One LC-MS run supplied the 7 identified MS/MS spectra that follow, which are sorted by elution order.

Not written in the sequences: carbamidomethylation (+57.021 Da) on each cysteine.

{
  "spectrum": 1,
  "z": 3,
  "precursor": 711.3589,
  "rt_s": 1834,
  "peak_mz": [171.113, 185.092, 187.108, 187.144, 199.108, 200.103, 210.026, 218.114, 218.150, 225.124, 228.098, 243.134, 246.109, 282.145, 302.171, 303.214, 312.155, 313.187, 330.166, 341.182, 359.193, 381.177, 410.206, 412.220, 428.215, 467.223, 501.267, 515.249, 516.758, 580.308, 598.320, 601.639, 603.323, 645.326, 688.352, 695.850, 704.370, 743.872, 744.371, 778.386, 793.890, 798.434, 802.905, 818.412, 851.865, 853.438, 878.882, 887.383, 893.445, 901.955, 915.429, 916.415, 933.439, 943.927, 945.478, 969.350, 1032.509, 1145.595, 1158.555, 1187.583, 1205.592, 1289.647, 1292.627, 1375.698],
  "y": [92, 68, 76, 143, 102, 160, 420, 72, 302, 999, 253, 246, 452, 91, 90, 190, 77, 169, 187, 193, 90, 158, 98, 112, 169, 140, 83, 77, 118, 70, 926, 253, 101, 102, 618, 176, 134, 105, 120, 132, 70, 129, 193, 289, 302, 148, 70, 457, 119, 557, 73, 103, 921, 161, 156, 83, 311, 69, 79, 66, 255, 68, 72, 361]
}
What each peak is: 218.150 is y2 | 501.267 is y5 | 598.320 is y6 | 798.434 is y8 | 1375.698 is y13 | 688.352 is y13^2+ | 802.905 is y15^2+ | 901.955 is y17^2+ | 601.639 is y17^3+ | 945.478 is y18^2+ | 243.134 is b2 | 330.166 is b3 | 580.308 is y6-H2O | 1032.509 is y10-NH3 | 516.758 is y10-NH3^2+ | 743.872 is y14-NH3^2+ | 893.445 is y17-NH3^2+ | 225.124 is b2-H2O | 312.155 is b3-H2O | 302.171 is a3 | 171.113 is int(PT-CO) | 185.092 is int(SP) | 187.108 is int(VS) | 199.108 is int(PT) | 381.177 is int(PPAD) | 428.215 is int(PTTQ) | 744.371 is y14-NH3^2+ 13C
Ranked matches:
* (ac)-TVSPTTQPQTNHSLPPADAK - 0.90

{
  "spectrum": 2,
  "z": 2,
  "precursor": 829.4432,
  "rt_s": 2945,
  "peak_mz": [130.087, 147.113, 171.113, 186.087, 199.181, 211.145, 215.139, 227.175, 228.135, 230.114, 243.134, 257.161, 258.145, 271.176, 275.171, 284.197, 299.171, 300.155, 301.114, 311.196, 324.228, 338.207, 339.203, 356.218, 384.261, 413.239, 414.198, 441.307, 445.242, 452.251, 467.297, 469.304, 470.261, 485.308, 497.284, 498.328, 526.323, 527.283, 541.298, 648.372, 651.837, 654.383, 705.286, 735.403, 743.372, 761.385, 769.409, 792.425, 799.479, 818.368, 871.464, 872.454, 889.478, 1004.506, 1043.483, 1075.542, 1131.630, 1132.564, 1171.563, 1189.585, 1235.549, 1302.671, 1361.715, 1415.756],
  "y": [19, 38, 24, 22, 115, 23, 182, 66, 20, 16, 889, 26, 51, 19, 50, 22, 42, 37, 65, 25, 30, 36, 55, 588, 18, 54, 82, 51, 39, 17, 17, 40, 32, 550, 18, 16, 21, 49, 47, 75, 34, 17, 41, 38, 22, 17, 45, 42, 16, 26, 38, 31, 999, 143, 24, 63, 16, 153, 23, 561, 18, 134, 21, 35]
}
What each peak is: 147.113 is y1 | 275.171 is y2 | 485.308 is y4 | 648.372 is y5 | 735.403 is y6 | 792.425 is y7 | 889.478 is y8 | 445.242 is y8^2+ | 1004.506 is y9 | 1075.542 is y10 | 1132.564 is y11 | 1189.585 is y12 | 1302.671 is y13 | 651.837 is y13^2+ | 1415.756 is y14 | 243.134 is b2 | 356.218 is b3 | 469.304 is b4 | 526.323 is b5 | 654.383 is b7 | 769.409 is b8 | 130.087 is y1-NH3 | 257.161 is y2-H2O | 258.145 is y2-NH3 | 467.297 is y4-H2O | 871.464 is y8-H2O | 872.454 is y8-NH3 | 338.207 is b3-H2O | 215.139 is a2 | 441.307 is a4 | 498.328 is a5 | 171.113 is int(LG) | 186.087 is int(GGA) | 199.181 is int(LL-CO) | 211.145 is int(PL) | 227.175 is int(LL) | 228.135 is int(LGG) | 284.197 is int(LLG) | 299.171 is int(LGGA) | 301.114 is int(GGAD) | 339.203 is int(PLQ) | 413.239 is int(ELLG)
Ranked matches:
* LELLGGADPGSYPLQK - 0.99

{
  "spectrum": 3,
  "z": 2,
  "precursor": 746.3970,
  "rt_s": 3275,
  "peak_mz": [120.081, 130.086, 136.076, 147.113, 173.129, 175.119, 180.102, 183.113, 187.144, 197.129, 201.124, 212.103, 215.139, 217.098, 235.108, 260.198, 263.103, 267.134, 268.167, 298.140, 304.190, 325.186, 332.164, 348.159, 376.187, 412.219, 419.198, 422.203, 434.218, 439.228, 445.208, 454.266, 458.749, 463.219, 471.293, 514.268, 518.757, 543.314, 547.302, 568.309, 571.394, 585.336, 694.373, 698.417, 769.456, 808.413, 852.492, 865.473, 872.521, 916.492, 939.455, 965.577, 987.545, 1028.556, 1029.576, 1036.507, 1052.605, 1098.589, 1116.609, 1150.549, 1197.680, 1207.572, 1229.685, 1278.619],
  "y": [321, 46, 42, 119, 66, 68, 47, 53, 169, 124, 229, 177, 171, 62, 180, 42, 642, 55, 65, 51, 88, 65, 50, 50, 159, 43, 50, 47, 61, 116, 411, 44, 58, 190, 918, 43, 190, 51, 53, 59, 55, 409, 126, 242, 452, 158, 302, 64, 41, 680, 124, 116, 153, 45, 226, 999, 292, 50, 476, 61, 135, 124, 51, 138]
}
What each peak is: 147.113 is y1 | 260.198 is y2 | 471.293 is y4 | 585.336 is y5 | 698.417 is y6 | 769.456 is y7 | 916.492 is y8 | 458.749 is y8^2+ | 1029.576 is y9 | 1116.609 is y10 | 1229.685 is y11 | 263.103 is b2 | 376.187 is b3 | 463.219 is b4 | 130.086 is y1-NH3 | 454.266 is y4-NH3 | 568.309 is y5-NH3 | 852.492 is y8-CH4SO | 965.577 is y9-CH4SO | 1052.605 is y10-CH4SO | 1098.589 is y10-H2O | 445.208 is b4-H2O | 235.108 is a2 | 173.129 is int(IS-CO) | 183.113 is int(IS-H2O) | 201.124 is int(IS) | 212.103 is int(NP) | 325.186 is int(LNP) | 332.164 is int(IM(ox)A) | 348.159 is int(SIM(ox)) | 419.198 is int(SIM(ox)A) | 439.228 is int(LNPN) | 120.081 is imm F
Ranked matches:
* FDISIM(ox)ALNPNLK - 0.99
Apparently also in the isolation window: LTAGNPMNFLGMAR [z=2] - 175.119 is y1 | 215.139 is b2 | 434.218 is y4 | 547.302 is y5 | 694.373 is y6 | 808.413 is y7 | 939.455 is y8 | 1036.507 is y9 | 1150.549 is y10 | 1207.572 is y11

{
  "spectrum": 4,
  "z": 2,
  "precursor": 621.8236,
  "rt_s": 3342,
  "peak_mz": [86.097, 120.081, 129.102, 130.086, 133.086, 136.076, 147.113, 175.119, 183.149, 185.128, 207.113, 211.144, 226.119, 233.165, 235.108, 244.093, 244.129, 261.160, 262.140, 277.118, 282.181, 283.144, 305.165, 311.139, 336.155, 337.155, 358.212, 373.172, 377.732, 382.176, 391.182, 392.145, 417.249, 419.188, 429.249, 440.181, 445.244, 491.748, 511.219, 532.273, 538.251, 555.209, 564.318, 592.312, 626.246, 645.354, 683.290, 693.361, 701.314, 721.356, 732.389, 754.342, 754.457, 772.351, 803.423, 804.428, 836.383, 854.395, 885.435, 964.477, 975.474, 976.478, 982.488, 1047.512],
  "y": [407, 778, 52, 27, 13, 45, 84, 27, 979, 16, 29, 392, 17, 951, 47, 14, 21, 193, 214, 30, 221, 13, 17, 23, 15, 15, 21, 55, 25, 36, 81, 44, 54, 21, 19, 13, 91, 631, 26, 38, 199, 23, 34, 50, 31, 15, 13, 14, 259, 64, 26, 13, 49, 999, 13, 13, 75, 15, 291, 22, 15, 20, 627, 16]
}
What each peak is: 147.113 is y1 | 262.140 is y2 | 391.182 is y3 | 538.251 is y4 | 701.314 is y5 | 772.351 is y6 | 885.435 is y7 | 982.488 is y8 | 491.748 is y8^2+ | 261.160 is b2 | 358.212 is b3 | 129.102 is y1-H2O | 130.086 is y1-NH3 | 244.129 is y2-H2O | 373.172 is y3-H2O | 754.342 is y6-H2O | 964.477 is y8-H2O | 233.165 is a2 | 183.149 is int(LP-CO) | 185.128 is int(IA) | 211.144 is int(LP) | 277.118 is int(FE) | 282.181 is int(PIA) | 283.144 is int(YF-CO) | 311.139 is int(YF) | 382.176 is int(AYF) | 392.145 is int(FED) | 440.181 is int(YFE) | 445.244 is int(PIAY) | 511.219 is int(AYFE) | 555.209 is int(YFED) | 592.312 is int(PIAYF) | 721.356 is int(PIAYFE) | 86.097 is imm L/I | 120.081 is imm F | 136.076 is imm Y
Ranked matches:
* FLPIAYFEDK - 0.99
Apparently also in the isolation window: YATYAMLAGDASILDER [z=3] - 175.119 is y1 | 235.108 is b2 | 336.155 is b3 | 419.188 is y3 | 532.273 is y4 | 645.354 is y5 | 732.389 is y6 | 803.423 is y7 | 975.474 is y9

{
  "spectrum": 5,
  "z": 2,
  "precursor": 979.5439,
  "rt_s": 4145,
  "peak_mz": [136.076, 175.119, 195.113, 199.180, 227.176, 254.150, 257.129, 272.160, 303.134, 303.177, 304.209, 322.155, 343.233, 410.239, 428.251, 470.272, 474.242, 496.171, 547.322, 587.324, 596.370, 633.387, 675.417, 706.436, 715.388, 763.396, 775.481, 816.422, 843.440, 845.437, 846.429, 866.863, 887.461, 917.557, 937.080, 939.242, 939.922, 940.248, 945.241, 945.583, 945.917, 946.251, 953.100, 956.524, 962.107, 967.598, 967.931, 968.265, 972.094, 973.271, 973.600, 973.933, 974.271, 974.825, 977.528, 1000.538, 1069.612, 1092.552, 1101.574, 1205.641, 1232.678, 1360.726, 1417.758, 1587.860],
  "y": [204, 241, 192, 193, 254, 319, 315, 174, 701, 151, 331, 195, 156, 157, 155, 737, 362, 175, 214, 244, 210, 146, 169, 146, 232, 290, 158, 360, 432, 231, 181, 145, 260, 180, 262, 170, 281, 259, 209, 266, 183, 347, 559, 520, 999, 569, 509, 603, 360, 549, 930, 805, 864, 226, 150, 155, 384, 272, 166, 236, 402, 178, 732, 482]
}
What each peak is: 175.119 is y1 | 474.242 is y4 | 587.324 is y5 | 715.388 is y6 | 843.440 is y7 | 956.524 is y8 | 1069.612 is y9 | 1232.678 is y10 | 1360.726 is y11 | 1417.758 is y12 | 1587.860 is y14 | 272.160 is b3 | 428.251 is b5 | 254.150 is b3-H2O | 410.239 is b5-H2O | 136.076 is imm Y
Ranked matches:
* LSAVGLGQYILQQLGQNR - 0.99

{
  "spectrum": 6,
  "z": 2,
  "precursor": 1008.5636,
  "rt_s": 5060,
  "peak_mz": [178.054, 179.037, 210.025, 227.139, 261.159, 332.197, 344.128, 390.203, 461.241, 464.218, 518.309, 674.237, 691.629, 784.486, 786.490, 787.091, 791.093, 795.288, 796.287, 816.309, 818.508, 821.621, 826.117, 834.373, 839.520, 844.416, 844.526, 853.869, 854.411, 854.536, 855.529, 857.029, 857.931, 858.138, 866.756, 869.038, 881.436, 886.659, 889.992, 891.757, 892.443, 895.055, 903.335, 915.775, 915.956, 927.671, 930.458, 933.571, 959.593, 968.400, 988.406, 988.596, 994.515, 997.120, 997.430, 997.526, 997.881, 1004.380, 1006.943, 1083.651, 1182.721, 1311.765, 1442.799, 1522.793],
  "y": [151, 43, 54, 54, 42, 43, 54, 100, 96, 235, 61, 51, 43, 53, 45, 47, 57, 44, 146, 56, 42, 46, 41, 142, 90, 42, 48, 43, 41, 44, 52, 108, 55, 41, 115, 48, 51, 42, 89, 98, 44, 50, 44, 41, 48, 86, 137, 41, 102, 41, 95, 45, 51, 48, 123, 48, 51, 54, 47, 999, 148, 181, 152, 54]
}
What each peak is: 1083.651 is y11 | 1182.721 is y12 | 1311.765 is y13 | 1442.799 is y14 | 261.159 is b2 | 332.197 is b3 | 461.241 is b4
Ranked matches:
* FLAELMEVPIAIVSLGASR - 0.90

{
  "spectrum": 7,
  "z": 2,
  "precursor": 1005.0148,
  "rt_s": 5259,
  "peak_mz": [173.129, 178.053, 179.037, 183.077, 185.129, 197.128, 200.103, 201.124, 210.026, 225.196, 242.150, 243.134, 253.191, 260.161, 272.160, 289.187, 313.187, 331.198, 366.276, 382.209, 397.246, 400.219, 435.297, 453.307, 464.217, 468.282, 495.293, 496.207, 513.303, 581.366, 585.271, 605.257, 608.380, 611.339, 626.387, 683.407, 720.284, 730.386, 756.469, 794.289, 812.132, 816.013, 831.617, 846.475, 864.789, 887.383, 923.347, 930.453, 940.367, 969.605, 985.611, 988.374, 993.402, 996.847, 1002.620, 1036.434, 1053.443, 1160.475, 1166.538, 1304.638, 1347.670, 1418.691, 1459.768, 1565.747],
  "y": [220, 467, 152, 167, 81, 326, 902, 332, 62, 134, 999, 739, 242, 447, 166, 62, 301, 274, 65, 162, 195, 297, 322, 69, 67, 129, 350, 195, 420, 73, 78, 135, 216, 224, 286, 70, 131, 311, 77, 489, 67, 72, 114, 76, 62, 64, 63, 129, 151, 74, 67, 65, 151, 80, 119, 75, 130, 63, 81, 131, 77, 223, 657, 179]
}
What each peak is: 260.161 is y2 | 331.198 is y3 | 201.124 is b2 | 272.160 is b3 | 400.219 is b4 | 513.303 is b5 | 626.387 is b6 | 683.407 is b7 | 846.475 is b8 | 1304.638 is b12 | 1418.691 is b13 | 1565.747 is b14 | 242.150 is y2-H2O | 243.134 is y2-NH3 | 313.187 is y3-H2O | 382.209 is b4-H2O | 495.293 is b5-H2O | 608.380 is b6-H2O | 173.129 is a2
Ranked matches:
* SLAQLLGYDLDDNFLAQL - 0.99

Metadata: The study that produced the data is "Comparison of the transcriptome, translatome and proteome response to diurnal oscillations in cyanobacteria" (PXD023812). The analysed material came from Synechocystis sp. PCC 6803 substr. GT-I. Recorded for this sample: strain: PCC 6803 substrain GT-I; material: cells; medium: BG-11; setting: turbidostat photobioreactor, artificial day-night light regime, 7% CO2. Enzyme: trypsin. MS2 spectra: HCD, acquired on Q Exactive HF.